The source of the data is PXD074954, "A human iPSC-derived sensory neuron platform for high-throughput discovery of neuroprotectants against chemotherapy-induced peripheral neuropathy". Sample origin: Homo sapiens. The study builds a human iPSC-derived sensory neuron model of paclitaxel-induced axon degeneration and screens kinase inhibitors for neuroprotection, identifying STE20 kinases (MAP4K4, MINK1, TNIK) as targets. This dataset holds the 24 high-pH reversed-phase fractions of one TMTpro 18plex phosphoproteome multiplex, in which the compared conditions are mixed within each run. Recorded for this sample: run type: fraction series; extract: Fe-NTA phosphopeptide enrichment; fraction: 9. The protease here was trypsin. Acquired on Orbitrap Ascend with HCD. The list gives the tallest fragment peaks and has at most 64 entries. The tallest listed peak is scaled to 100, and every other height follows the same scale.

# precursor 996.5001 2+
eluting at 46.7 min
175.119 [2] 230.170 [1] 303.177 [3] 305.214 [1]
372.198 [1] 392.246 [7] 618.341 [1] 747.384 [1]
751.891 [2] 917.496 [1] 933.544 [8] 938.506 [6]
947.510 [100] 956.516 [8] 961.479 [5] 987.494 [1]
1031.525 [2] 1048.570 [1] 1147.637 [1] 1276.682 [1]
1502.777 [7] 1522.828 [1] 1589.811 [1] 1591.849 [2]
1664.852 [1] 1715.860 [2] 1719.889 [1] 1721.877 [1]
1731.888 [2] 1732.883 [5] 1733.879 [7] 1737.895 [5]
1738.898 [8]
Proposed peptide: [TMTpro]-SPEEVDK[TMTpro]ES[Phospho]QR [99%]
PTMs: a TMTpro tag on the N-terminus, a TMTpro tag on K7 and phosphorylation on S9
Calculated mass: 1990.9858 Da
Backbone bonds with an ion: 7 of 10
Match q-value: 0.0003
Source protein: Nestin (NES, P48681)
Protein positions: 905-915
Taxon: Homo sapiens
Labelled peaks:
p-H3PO4++: 947.510
y5-H3PO4: 933.544
y10-H3PO4: 1502.777
b1: 392.246
b6: 961.479
y2: 303.177
b9-H3PO4: 1591.849
y10-H3PO4++: 751.891
y1: 175.119
y5: 1031.525
b4: 747.384
y8-H3PO4: 1276.682
y3-H3PO4: 372.198
b10-H3PO4: 1719.889
y7-H3PO4: 1147.637
p-H2O++: 987.494
y6-H3PO4: 1048.570
b8: 1522.828
b3: 618.341
cleaved tag: 305.214